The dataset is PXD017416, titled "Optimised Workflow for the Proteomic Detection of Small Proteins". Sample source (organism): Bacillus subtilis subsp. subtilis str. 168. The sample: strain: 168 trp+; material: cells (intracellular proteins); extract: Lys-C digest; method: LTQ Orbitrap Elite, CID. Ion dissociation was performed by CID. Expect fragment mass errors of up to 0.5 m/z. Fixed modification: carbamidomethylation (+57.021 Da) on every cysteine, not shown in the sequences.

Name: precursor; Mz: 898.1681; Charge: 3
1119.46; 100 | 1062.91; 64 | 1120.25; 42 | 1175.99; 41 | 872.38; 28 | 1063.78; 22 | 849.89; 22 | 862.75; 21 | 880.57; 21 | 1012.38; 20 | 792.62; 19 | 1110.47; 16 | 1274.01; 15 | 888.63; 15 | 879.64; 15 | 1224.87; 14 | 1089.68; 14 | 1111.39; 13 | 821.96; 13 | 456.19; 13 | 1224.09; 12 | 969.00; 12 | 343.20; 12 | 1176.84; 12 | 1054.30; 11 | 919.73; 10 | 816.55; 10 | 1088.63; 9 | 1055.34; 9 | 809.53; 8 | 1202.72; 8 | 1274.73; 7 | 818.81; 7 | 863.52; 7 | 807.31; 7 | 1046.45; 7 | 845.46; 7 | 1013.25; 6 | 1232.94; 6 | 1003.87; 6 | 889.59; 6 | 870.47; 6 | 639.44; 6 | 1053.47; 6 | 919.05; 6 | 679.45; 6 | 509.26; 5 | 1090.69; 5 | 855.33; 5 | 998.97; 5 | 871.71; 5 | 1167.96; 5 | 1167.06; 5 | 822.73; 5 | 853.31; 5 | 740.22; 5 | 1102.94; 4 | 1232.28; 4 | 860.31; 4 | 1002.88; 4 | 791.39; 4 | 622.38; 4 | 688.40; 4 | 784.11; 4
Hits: {"NDLLITSVLSGNRNFEGRIHPLVK": 0.99}
Modified residues: none
Error: +0.2 ppm
Protein match: Aconitate hydratase A (citB, P09339)
Observed mass: 2691.482 Da
Fragment ions:
1119.46; 100 "y20(2+) or b20(2+)" | 1062.91; 64 "y19(2+)" | 1120.25; 42 "unknown" | 1175.99; 41 "y21(2+)" | 872.38; 28 "unknown" | 1063.78; 22 "unknown" | 849.89; 22 "unknown" | 862.75; 21 "y15(2+) or y7" | 880.57; 21 "unknown" | 1012.38; 20 "y18(2+)" | 792.62; 19 "unknown" | 1110.47; 16 "unknown" | 1274.01; 15 "b23(2+)" | 888.63; 15 "unknown" | 879.64; 15 "unknown" | 1224.87; 14 "unknown" | 1089.68; 14 "unknown" | 1111.39; 13 "unknown" | 821.96; 13 "y22(3+)" | 456.19; 13 "b4 or y4" | 1224.09; 12 "b22(2+)" | 969.00; 12 "y17(2+)" | 343.20; 12 "b3" | 1176.84; 12 "unknown" | 1054.30; 11 "unknown" | 919.73; 10 "unknown" | 816.55; 10 "unknown" | 1088.63; 9 "unknown" | 1055.34; 9 "unknown" | 809.53; 8 "unknown" | 1202.72; 8 "unknown" | 1274.73; 7 "unknown" | 818.81; 7 "unknown" | 863.52; 7 "unknown" | 807.31; 7 "unknown" | 1046.45; 7 "unknown" | 845.46; 7 "y7-17" | 1013.25; 6 "unknown" | 1232.94; 6 "unknown" | 1003.87; 6 "unknown" | 889.59; 6 "unknown" | 870.47; 6 "unknown" | 639.44; 6 "unknown" | 1053.47; 6 "unknown" | 919.05; 6 "y16(2+)" | 679.45; 6 "unknown" | 509.26; 5 "unknown" | 1090.69; 5 "unknown" | 855.33; 5 "unknown" | 998.97; 5 "unknown" | 871.71; 5 "unknown" | 1167.96; 5 "unknown" | 1167.06; 5 "unknown" | 822.73; 5 "unknown" | 853.31; 5 "unknown" | 740.22; 5 "unknown" | 1102.94; 4 "unknown" | 1232.28; 4 "y22(2+)" | 860.31; 4 "unknown" | 1002.88; 4 "unknown" | 791.39; 4 "unknown" | 622.38; 4 "unknown" | 688.40; 4 "y6-18" | 784.11; 4 "unknown"